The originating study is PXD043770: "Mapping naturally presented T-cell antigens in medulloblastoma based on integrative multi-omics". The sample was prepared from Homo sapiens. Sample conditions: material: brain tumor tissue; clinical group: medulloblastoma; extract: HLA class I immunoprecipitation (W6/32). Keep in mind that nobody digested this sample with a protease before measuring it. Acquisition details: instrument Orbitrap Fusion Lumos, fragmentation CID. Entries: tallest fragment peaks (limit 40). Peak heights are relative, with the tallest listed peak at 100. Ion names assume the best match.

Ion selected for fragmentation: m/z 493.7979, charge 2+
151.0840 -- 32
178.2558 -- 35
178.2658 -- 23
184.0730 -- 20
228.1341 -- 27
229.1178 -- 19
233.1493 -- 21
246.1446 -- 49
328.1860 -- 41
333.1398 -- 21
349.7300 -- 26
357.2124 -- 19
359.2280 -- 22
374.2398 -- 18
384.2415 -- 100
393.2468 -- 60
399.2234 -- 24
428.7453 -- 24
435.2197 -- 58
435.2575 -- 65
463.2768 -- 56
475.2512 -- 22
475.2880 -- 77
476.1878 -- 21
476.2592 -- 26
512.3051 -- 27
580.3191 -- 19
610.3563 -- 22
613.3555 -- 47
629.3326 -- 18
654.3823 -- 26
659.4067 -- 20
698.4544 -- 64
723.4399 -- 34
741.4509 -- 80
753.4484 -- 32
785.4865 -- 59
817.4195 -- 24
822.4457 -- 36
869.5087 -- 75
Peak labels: y2 (246.14), y3 (374.24), y4 (475.29), y6 (659.41), b3 (328.19), b4 (399.22), b5 (512.31), b6 (613.36), b7 (741.45), b8 (869.51), b8++ (435.26), y2-H2O (228.13), y2-NH3 (229.12), y3-NH3 (357.21), b7-H2O (723.44)
Possible sequences:
1) DVIALTKQV (prob. 99%)
PTMs: none
Elemental formula: C44H79N11O14
Calculated monoisotopic mass: 985.5808 Da
Error: +0.5 ppm
Matched intensity: 42%
Cleavages seen: 6 of 8
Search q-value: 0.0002
Protein's organism: Homo sapiens
Order taken from the database: D1-I3